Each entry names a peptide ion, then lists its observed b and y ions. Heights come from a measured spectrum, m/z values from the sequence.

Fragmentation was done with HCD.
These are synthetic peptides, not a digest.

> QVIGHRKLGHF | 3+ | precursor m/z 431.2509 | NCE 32
(166.086, 0.53) y1
(228.134, 0.06) b2
(303.145, 0.19) y2
(360.167, 0.11) y3
(379.227, 0.08) y6^2+
(410.251, 0.09) b7^2+
(447.756, 0.18) y7^2+
(476.267, 1.00) y8^2+
(495.304, 0.07) b9^2+
(532.809, 0.72) y9^2+
(563.833, 0.18) b10^2+
(582.343, 0.07) y10^2+
(757.447, 0.09) y6

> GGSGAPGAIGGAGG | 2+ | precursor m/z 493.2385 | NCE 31
(115.050, 0.06) b2
(133.061, 0.47) y2
(202.082, 0.08) b3
(204.098, 0.11) y3
(259.104, 0.05) b4
(261.119, 0.08) y4
(318.141, 0.18) y5
(330.141, 0.29) b5
(431.225, 0.21) y6
(555.252, 0.13) b8
(656.336, 1.00) y9
(668.336, 0.07) b9
(782.379, 0.14) b11
(853.416, 0.09) b12

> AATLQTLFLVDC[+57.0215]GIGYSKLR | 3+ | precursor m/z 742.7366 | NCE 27
(143.081, 0.18) b2
(175.119, 0.07) y1
(244.129, 0.47) b3
(288.203, 0.04) y2
(357.213, 0.11) b4
(362.211, 0.10) y6^2+
(485.272, 0.06) b5
(503.330, 0.08) y4
(527.279, 0.11) y9^2+
(584.793, 0.15) y10^2+
(586.320, 0.07) b6
(634.327, 0.17) y11^2+
(666.393, 0.05) y5
(690.869, 0.22) y12^2+
(699.404, 0.03) b7
(723.415, 0.28) y6
(764.403, 0.57) y13^2+
(820.945, 0.37) y14^2+
(836.499, 0.05) y7
(871.469, 0.93) y15^2+
(893.520, 0.12) y8
(935.498, 1.00) y16^2+
(992.040, 0.29) y17^2+
(1042.564, 0.22) y18^2+
(1053.551, 0.16) y9
(1168.578, 0.21) y10
(1267.646, 0.12) y11
(1380.730, 0.05) y12
(1527.799, 0.04) y13

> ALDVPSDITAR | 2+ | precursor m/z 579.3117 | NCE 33
(175.119, 0.28) y1
(185.128, 0.24) b2
(246.156, 0.07) y2
(300.155, 0.69) b3
(347.204, 0.02) y3
(380.203, 0.13) y7^2+
(399.224, 0.03) b4
(460.288, 0.10) y4
(575.315, 0.03) y5
(662.347, 0.07) y6
(759.400, 1.00) y7
(858.468, 0.09) y8
(912.467, 0.04) b9
(973.495, 0.19) y9